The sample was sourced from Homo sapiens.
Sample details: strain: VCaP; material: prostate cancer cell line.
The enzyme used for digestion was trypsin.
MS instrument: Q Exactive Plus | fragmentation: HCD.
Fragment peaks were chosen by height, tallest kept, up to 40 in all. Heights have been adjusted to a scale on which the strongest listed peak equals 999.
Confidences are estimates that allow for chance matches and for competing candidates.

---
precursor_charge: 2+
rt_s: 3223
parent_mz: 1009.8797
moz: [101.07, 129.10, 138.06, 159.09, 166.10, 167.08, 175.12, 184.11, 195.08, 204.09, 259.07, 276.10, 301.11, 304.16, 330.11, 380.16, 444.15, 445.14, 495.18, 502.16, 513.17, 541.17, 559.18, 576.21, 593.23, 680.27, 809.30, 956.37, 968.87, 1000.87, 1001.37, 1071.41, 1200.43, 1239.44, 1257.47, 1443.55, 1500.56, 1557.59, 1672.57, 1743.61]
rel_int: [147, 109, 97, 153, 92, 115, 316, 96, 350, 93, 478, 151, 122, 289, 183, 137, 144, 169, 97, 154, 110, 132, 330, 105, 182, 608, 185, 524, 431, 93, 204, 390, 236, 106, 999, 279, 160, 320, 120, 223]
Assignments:
175.12  y1+ +R
304.16  y2+ +E
593.23  y4+ +C(cam)E
680.27  y5+ +S
809.30  y6+ +E
956.37  y7+ +F
1071.41  y8+ +D
1257.47  y10+ +GE
1443.55  y11+ +W
1500.56  y12+ +G
1557.59  y13+ +G
276.10  b2+ +QM(ox)
576.21  b6+
1239.44  y10-H2O+
259.07  b2-NH3+
330.11  b3-NH3+
444.15  b4-H2O+
445.14  b4-NH3+
502.16  b5-NH3+
559.18  b6-NH3+
101.07  a1+
1000.87  p-H2O++
1001.37  p-NH3++
301.11  ADGG internal
159.09  immonium W
Possible sequences:
1. QM(ox)ADGGWGEDFESC(cam)EER [0.99]
Modified residues: oxidation on M2 and carbamidomethylation on C14; Precursor error: +1.5 ppm; Bonds covered: 12 of 16; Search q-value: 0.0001; Protein match: Lanosterol synthase (LSS, P48449); Protein positions: 623-639; Precursor neutral mass: 2017.745 Da